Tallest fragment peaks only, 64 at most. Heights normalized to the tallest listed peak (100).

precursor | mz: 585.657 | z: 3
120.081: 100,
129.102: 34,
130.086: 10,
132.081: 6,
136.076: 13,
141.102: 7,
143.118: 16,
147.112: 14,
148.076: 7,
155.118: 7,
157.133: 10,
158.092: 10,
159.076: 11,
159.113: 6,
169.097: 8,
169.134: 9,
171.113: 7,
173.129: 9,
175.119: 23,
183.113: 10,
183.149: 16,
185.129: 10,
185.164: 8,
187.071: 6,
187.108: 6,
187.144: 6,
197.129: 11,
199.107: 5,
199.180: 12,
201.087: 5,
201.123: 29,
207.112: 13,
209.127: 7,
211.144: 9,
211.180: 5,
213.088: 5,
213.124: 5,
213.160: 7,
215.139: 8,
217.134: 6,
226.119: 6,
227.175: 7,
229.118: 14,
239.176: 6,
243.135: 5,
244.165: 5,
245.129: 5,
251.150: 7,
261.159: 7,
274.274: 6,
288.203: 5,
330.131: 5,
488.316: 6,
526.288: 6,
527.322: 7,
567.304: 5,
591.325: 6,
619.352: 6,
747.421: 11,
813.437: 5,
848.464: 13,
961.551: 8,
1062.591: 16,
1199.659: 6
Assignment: IDDVLHTLTGAMSLLR
Estimated confidence: 99%
Competing matches: -
Mods: none | Chemical formula: C76H131N21O24S | Calculated mass: 1753.9397 Da | Bond coverage: 10 of 15 | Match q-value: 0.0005 | Precursor neutral mass: 1753.949 Da | Order not fixed by the main ion series: I1-D2, D3-L5, G10-A11, S13-L14
Interpreted peaks: a2 = 201.123, y1 = 175.119, y10 = 1062.591, b2 = 229.118, y8 = 848.464, y7 = 747.421, y1-NH3 = 158.092, y9 = 961.551, y4 = 488.316, y5 = 619.352, y11-H2O 2+ = 591.325, y11 = 1199.659, DDV internal = 330.131, y2 = 288.203

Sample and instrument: The sample under study is from Homo sapiens. HEK293T lysates or USP13 co-IP beads were reduced (DTT), alkylated (IAM), trypsin digested and desalted. Label-free nanoLC (Easy-nLC1200, C18, 66 min gradient) on a Q Exactive with HCD, MaxQuant search. Experimental condition: strain: HEK293T; material: cells; genotype: empty vector; medium: DMEM with 10% fetal bovine serum; time: 48 h after transfection. enzyme=trypsin. The mass spectrometer used was Q Exactive, with HCD as the fragmentation method.